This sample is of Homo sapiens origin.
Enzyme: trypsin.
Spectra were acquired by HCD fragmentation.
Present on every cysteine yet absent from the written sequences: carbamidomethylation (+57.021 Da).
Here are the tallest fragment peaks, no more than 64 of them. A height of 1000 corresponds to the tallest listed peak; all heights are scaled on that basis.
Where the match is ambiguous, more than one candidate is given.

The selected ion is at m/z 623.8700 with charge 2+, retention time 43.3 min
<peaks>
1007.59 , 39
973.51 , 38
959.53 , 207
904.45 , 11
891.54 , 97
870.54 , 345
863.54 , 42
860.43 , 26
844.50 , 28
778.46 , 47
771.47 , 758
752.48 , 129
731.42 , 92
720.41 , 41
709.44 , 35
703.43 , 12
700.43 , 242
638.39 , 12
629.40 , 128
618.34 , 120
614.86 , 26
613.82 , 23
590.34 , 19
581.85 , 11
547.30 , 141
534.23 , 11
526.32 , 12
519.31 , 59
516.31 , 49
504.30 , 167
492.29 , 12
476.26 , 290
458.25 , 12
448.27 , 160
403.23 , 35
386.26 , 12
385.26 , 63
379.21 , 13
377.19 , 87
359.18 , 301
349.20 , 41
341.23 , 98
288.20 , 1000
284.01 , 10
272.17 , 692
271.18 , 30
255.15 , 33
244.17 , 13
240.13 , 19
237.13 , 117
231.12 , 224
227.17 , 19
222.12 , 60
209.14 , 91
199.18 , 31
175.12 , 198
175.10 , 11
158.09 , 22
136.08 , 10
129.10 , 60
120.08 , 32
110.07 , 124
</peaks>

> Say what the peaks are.
- y1 +R, 175.12
- y2 +I, 288.20
- y3 +D, 403.23
- y4 +L, 516.31
- y5 +L, 629.40
- y6 +A, 700.43
- y7 +A, 771.47
- y8 +V, 870.54
- y9 +H, 1007.59
- y9^2+, 504.30
- b2 +[-17.0265]-QK, 240.13
- b3 +H, 377.19
- b4 +V, 476.26
- b5 +A, 547.30
- b6 +A, 618.34
- b7 +L, 731.42
- b8 +L, 844.50
- b9 +D, 959.53
- y1-NH3, 158.09
- y2-NH3, 271.18
- b2-H2O, 222.12
- b3-H2O, 359.18
- b4-H2O, 458.25
- a3, 349.20
- a4, 448.27
- a6, 590.34
- a7, 703.43
- parent-H2O^2+, 614.86
- internal LL-CO, 199.18
- internal HV-CO, 209.14
- internal LL, 227.17
- internal HV, 237.13
- internal HVAA, 379.21
- immonium H, 110.07

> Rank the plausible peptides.
[-17.0265]-QKHVAALLDIR (99%)

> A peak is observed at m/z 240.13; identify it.
m/z 240.13 is due to b2, that is, the first 2 residues (QK), charge 1+.

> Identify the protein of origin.
Exocyst complex component 3-like protein 2 (EXOC3L2, Q2M3D2), residues 708 to 718.